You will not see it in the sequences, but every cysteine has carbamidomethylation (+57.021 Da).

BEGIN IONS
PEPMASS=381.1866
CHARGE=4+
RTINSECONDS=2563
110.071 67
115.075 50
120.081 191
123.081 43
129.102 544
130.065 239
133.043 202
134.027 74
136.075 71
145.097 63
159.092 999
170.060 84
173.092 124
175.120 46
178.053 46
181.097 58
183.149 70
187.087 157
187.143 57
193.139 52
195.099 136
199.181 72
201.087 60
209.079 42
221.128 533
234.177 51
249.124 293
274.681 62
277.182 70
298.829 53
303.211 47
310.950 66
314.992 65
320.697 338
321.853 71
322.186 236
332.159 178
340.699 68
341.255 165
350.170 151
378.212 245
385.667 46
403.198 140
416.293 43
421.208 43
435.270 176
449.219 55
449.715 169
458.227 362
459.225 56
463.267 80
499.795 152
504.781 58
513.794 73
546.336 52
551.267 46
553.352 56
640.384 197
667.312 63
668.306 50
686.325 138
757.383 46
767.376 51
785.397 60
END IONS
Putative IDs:
1. TFTAWCN[Deamidated]SHLRK, very high
Mods: deamidation on N7
Molecular formula: C67H100N20O19S
Theoretical neutral mass: 1520.7194 Da
Matched intensity: 61%
Backbone bonds with an ion: 9 of 11
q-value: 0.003
Neutral mass: 1520.717 Da
Order taken from the database: T1-F2, R11-K12
What each peak is:
y2 303.211
y3 416.293
y4 553.352
y4^2 277.182
y5 640.384
y5^2 320.697
y6^2 378.212
y7^2 458.227
y8^2 551.267
b2 249.124
b3 350.170
b4 421.208
y1-H2O 129.102
y7-H2O^2 449.219
y7-NH3^2 449.715
b3-H2O 332.159
b4-H2O 403.198
a2 221.128
internal TA-CO 145.097
internal TA 173.092
imm H 110.071
imm F 120.081
imm C(cam) 133.043
imm W 159.092

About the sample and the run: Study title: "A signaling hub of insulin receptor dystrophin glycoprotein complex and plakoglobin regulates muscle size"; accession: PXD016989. Taxonomy: Mus musculus. The study asks how plakoglobin, the dystrophin glycoprotein complex and the insulin receptor form a signaling assembly that controls mouse skeletal muscle size. Plakoglobin-containing protein complexes from mouse muscle were purified by chromatography (gel filtration, anion exchange or 6His-plakoglobin pull-down), separated by SDS-PAGE and identified by mass spectrometry. Sample details: extract: anion exchange (Resource Q) protein complex fraction, SDS-PAGE lane in-gel digest. The protease used was trypsin. Setup: Q Exactive, HCD.